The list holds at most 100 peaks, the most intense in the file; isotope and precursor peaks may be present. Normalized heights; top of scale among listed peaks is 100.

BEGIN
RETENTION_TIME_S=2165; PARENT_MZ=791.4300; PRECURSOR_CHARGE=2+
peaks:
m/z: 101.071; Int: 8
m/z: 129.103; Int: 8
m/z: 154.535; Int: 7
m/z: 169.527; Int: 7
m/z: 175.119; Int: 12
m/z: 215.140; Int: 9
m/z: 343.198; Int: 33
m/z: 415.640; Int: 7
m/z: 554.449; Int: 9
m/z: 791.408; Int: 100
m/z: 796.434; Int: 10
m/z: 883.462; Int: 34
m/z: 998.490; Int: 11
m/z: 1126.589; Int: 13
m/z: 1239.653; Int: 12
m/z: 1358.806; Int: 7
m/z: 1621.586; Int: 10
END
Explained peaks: 101.071 immonium Q, 175.119 y1, 215.140 b2, 343.198 b3, 796.434 y8, 883.462 y9, 998.490 y10, 1126.589 y11, 1239.653 y12
Top candidate: TLQIKDSPPEVAGAR [99%]
Calculated mass: 1580.8522 Da
Precursor error: -4.3 ppm
Matched intensity: 47%
Bond coverage: 7 of 14
Organism: Homo sapiens
Residues the ladder does not order: T1-L2, P8-A14

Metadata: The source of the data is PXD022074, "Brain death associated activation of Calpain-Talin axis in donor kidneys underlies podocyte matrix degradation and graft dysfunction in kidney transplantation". The sample was sourced from Homo sapiens. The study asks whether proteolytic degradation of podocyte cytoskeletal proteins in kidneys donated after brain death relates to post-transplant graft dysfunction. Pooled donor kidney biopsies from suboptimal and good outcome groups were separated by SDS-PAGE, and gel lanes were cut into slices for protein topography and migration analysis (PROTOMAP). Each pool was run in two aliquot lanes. Biopsies homogenised in RIPA with inhibitors; pools of five per outcome separated by SDS-PAGE, lanes cut into horizontal slices, in-gel reduction, alkylation and trypsin digestion; nano-UHPLC-MS/MS on Q Exactive HF, label-free. The sample: run type: fraction series; material: kidney cortex biopsy, pooled; fraction: gel slice 12. The protein sample was treated with trypsin for digestion. Instrument used: Q Exactive HF.